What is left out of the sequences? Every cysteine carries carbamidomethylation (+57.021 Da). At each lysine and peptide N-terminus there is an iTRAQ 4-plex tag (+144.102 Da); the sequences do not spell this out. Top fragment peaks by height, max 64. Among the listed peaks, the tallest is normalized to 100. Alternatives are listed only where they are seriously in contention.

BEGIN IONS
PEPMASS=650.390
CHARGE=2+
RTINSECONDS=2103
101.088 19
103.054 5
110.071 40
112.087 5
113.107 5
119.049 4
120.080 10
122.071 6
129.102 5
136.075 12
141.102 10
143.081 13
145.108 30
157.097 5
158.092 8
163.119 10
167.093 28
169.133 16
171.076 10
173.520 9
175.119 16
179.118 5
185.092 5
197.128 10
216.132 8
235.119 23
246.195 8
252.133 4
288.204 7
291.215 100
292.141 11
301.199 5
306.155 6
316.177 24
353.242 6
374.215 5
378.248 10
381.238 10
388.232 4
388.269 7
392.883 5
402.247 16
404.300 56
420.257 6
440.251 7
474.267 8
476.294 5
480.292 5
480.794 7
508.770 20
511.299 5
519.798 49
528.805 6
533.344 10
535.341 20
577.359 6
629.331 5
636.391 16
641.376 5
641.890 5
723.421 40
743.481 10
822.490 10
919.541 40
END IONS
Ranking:
  VHPVSTMIK | very high
Modifications: only the fixed ones | Chemical formula: C53[13C]6H102N14[15N]2O14S | Calculated mass: 1298.7624 Da | Intensity explained: 55% | Protein: L-lactate dehydrogenase A chain (LDHA, P00338) | Species: Homo sapiens | Measured neutral mass: 1298.765 Da
Explained peaks: 110.071 immonium H; 145.108 cleaved tag; 169.133 internal PV-CO; 197.128 internal PV; 235.119 internal HP; 291.215 y1; 353.242 a2; 374.215 b6-H2O++; 381.238 b2; 404.300 y2; 519.798 y8-H2O++; 528.805 y8++; 535.341 y3; 577.359 b4; 629.331 internal PVSTMI; 636.391 y4; 723.421 y5; 822.490 y6; 919.541 y7

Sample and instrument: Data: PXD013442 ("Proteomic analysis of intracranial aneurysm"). The sample was sourced from Homo sapiens. Sample details: material: brain vessel tissue; groups in itraq mix: control and three intracranial aneurysm subgroups (pooled). Cleavage enzyme: trypsin. Which instrument and fragmentation? LTQ Orbitrap and HCD.